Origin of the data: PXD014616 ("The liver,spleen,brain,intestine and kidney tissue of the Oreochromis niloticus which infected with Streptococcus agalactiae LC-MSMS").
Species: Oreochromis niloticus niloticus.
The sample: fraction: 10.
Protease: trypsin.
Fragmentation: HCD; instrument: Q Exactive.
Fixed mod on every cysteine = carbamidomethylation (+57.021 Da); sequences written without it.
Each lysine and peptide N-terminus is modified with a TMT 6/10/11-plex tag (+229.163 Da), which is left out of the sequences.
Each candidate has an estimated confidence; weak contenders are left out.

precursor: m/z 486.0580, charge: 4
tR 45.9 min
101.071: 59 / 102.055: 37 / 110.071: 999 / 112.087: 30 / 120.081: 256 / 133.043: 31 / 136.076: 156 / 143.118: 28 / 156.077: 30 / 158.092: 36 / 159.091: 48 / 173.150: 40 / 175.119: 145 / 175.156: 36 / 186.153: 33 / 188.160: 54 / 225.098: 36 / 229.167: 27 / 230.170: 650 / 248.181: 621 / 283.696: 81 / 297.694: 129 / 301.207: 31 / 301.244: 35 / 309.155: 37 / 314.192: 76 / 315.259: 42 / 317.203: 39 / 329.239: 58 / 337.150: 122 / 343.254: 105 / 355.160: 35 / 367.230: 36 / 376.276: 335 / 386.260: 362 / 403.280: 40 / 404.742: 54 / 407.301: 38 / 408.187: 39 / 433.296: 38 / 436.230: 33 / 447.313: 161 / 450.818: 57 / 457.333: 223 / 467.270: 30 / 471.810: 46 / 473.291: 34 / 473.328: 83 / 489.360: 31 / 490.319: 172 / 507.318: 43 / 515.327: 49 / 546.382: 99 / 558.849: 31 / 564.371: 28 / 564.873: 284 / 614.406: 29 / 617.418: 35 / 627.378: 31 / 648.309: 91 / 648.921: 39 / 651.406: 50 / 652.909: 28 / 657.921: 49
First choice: KLLSLDVSHNK
Confidence: 0.99
Chemical formula: C79[13C]12H156N19[15N]3O23
Calculated mass: 1940.2027 Da
Precursor mass error: +0.1 ppm
Bonds covered: 7 of 10
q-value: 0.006
Protein match: Lumican (LUM, A0A669EQ72)
Species: Oreochromis niloticus
Neutral mass: 1940.203 Da
Fragment ions:
101.071: 59 (?) / 102.055: 37 (?) / 110.071: 999 (imm(H)) / 112.087: 30 (?) / 120.081: 256 (?) / 133.043: 31 (?) / 136.076: 156 (?) / 143.118: 28 (?) / 156.077: 30 (?) / 158.092: 36 (?) / 159.091: 48 (?) / 173.150: 40 (?) / 175.119: 145 (?) / 175.156: 36 (?) / 186.153: 33 (?) / 188.160: 54 (?) / 225.098: 36 (?) / 229.167: 27 (?) / 230.170: 650 (whole tag) / 248.181: 621 (?) / 283.696: 81 (?) / 297.694: 129 (?) / 301.207: 31 (?) / 301.244: 35 (?) / 309.155: 37 (?) / 314.192: 76 (y3^2) / 315.259: 42 (?) / 317.203: 39 (?) / 329.239: 58 (?) / 337.150: 122 (?) / 343.254: 105 (?) / 355.160: 35 (?) / 367.230: 36 (?) / 376.276: 335 (y1) / 386.260: 362 (?) / 403.280: 40 (?) / 404.742: 54 (?) / 407.301: 38 (b3^2) / 408.187: 39 (?) / 433.296: 38 (?) / 436.230: 33 (?) / 447.313: 161 (?) / 450.818: 57 (b4^2) / 457.333: 223 (?) / 467.270: 30 (?) / 471.810: 46 (?) / 473.291: 34 (y2-NH3) / 473.328: 83 (?) / 489.360: 31 (?) / 490.319: 172 (y2) / 507.318: 43 (?) / 515.327: 49 (?) / 546.382: 99 (?) / 558.849: 31 (?) / 564.371: 28 (?) / 564.873: 284 (b6^2) / 614.406: 29 (b7^2) / 617.418: 35 (?) / 627.378: 31 (y3) / 648.309: 91 (?) / 648.921: 39 (b8-H2O^2) / 651.406: 50 (?) / 652.909: 28 (?) / 657.921: 49 (b8^2)